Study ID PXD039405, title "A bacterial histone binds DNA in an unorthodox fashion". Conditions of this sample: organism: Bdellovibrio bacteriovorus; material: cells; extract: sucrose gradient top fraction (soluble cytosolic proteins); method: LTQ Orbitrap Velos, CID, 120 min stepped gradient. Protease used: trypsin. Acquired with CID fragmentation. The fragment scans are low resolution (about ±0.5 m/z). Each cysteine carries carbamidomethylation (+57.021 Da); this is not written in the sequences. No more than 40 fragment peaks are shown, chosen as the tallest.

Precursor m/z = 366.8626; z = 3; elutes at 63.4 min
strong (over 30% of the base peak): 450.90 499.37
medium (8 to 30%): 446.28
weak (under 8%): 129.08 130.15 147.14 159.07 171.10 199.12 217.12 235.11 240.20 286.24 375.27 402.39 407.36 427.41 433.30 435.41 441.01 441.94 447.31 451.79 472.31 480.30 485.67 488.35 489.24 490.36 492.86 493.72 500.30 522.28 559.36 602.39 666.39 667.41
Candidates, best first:
#1 TPPHWYGLK (prob. 99%)
Mods: none
Formula: C54H75N13O12
Monoisotopic mass: 1097.5658 Da
Intensity explained: 69%
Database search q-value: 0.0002
From protein: ADP-L-glycero-D-manno-heptose-6-epimerase (hldD, A0A1Z3N4J7)
Species: Bdellovibrio bacteriovorus
Precursor neutral mass: 1097.566 Da
Order not fixed by the main ion series: Y6-K9
Explained peaks: 480.30 [y4] | 666.39 [y5] | 402.39 [y6^2] | 450.90 [y7^2] | 499.37 [y8^2] | 199.12 [b2] | 433.30 [b4] | 171.10 [a2] | 667.41 [y5 M+1]